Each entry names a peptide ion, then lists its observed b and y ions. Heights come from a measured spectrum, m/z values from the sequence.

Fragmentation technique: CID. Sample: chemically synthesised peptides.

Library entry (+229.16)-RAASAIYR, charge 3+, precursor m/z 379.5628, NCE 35
400.2530;999 <b6^2>
481.7847;939 <b7^2>
451.2664;529 <y3>
338.1823;500 <y2>
343.7110;480 <b5^2>
175.1190;420 <y1>
386.2713;400 <b1>
522.3035;360 <y4>
609.3355;250 <y5>
193.6393;230 <b1^2>
799.4988;150 <b6>
308.1924;140 <b4^2>
686.4147;120 <b5>
229.1579;80 <b2^2>
680.3726;80 <y6>
264.6764;70 <b3^2>
340.6899;70 <y6^2>
751.4097;60 <y7>
226.1368;40 <y3^2>
261.6554;40 <y4^2>
305.1714;40 <y5^2>
457.3084;40 <b2>
528.3455;20 <b3>
376.2085;10 <y7^2>
615.3776;10 <b4>

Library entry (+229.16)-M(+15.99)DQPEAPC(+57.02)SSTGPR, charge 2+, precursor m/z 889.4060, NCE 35
1158.5208;999 <y11>
1286.5793;999 <y12>
932.4254;571 <y9>
861.3883;428 <y8>
492.2325;285 <b2>
620.2911;143 <b3>
846.3865;143 <b5>
917.4236;143 <b6>

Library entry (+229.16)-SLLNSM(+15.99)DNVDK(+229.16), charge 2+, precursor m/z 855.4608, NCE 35
376.2757;999 <y1>
704.4140;999 <y4>
1334.6460;579 <b10>
1006.5077;420 <b7>
819.4410;260 <y5>
657.4133;250 <b4>
543.3704;220 <b3>
1167.5513;200 <y8>
430.2863;170 <b2>
491.3027;160 <y2>
744.4453;140 <b5>
1053.5084;130 <y7>
1219.6190;100 <b9>
1280.6354;100 <y9>
317.2022;90 <b1>
697.3633;60 <y10^2>
1120.5505;60 <b8>
966.4764;50 <y6>
891.4807;40 <b6>
1393.7195;40 <y10>
590.3711;30 <y3>
640.8214;30 <y9^2>

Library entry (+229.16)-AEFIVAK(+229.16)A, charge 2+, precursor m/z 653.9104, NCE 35
430.2499;999 <b2>
617.4184;899 <y4>
518.3500;809 <y3>
577.3184;749 <b3>
690.4024;639 <b4>
789.4708;470 <b5>
447.3128;450 <y2>
877.5709;420 <y6>
730.5024;390 <y5>
301.2073;370 <b1>
860.5079;220 <b6>
1006.6135;150 <y7>
503.8104;30 <y7^2>
365.7549;20 <y5^2>
439.2891;10 <y6^2>

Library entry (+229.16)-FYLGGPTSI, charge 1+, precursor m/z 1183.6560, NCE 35
767.4290;999 <b5>
653.3860;929 <b3>
710.4075;859 <b4>
1052.5614;799 <b8>
540.3019;769 <b2>
965.5294;549 <b7>
377.2386;230 <b1>
807.4247;110 <y8>
644.3614;60 <y7>
864.4817;40 <b6>
531.2773;30 <y6>
417.2344;20 <y4>
474.2558;10 <y5>

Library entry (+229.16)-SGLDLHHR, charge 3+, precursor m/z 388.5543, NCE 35
281.6641;999 <y4^2>
602.3347;699 <b4>
312.1779;340 <y2>
225.1220;240 <y3^2>
175.1190;160 <y1>
449.2368;160 <y3>
495.2719;120 <b7^2>
715.4188;100 <b5>
426.7425;90 <b6^2>
487.3078;70 <b3>
374.2237;50 <b2>
852.4777;40 <b6>
339.1775;30 <y5^2>
562.3209;20 <y4>
317.2022;10 <b1>
424.2303;10 <y7^2>